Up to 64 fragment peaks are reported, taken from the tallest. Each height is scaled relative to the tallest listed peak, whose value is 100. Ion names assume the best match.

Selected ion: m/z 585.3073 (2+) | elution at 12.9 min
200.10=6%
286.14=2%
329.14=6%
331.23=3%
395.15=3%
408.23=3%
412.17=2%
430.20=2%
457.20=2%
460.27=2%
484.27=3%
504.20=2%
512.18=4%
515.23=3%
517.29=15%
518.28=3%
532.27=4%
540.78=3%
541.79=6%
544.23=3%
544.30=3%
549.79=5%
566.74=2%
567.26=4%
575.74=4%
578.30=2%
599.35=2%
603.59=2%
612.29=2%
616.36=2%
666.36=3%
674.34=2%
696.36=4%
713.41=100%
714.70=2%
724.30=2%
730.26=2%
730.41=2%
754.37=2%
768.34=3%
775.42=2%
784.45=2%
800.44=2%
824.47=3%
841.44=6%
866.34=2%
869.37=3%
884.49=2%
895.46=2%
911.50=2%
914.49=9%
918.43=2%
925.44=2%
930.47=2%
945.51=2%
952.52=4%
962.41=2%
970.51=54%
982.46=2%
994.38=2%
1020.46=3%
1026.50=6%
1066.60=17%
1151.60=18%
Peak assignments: {"b2": 200.10, "int VGE": 286.14, "b3": 329.14, "y3": 331.23, "b4": 457.20, "y4": 460.27, "y5": 517.29, "y10-H2O++": 540.78, "y10++": 549.79, "y6": 616.36, "y7": 713.41, "y9-H2O": 952.52, "y9": 970.51}
Likeliest peptide: AQEQPVGELAK 99%
Mods: none
Elemental formula: C50H84N14O18
Bond coverage: 8 of 10
Protein's organism: Periconia digitata
Observed mass: 1168.600 Da

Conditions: Source species: Periconia digitata. The peptides come from proteins digested with trypsin. Data acquired on timsTOF Pro.